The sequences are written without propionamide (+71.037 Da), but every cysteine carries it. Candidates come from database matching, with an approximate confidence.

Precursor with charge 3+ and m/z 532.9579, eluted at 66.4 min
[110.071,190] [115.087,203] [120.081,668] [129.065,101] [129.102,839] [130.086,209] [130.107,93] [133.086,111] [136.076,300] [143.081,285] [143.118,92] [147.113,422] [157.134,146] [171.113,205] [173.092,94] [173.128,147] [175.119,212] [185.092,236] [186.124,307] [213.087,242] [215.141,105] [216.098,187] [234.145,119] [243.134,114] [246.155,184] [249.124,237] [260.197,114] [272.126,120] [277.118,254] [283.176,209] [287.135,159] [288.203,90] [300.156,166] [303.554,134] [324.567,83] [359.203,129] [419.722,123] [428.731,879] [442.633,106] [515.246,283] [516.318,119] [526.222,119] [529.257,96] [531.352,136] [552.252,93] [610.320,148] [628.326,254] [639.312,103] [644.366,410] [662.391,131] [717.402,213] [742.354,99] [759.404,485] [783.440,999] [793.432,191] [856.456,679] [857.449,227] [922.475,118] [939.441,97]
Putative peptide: SQAVELLPDGAANLAK [99%]
PTMs: none
Chemical formula: C69H117N19O24
Monoisotopic mass: 1595.8519 Da
Intensity explained: 41%
Bonds covered: 9 of 15
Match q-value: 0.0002
Protein: Coiled-coil domain-containing protein 22 (CCDC22, Q1RMI8)
Position in protein: 387-402
Assigned peaks: {"y9^2+": 428.731, "y1-H2O": 129.102, "y9": 856.456, "y8": 759.404, "y1": 147.113, "y7": 644.366, "b5": 515.246, "b6": 628.326, "y1-NH3": 130.086, "b2": 216.098, "AVE internal": 300.156, "b3": 287.135, "b6-H2O": 610.320, "y9-H2O^2+": 419.722, "PDGAAN internal": 526.222, "y5": 516.318, "y1-H2O M+1": 130.107}

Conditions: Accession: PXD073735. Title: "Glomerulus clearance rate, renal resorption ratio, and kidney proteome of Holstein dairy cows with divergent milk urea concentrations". The biological source of the sample is Bos taurus. Recorded for this sample: strain: German Holstein; material: kidney cortex and medulla; medium: total mixed ration, 15% crude protein. Digested with trypsin. These spectra were measured on Q Exactive HF.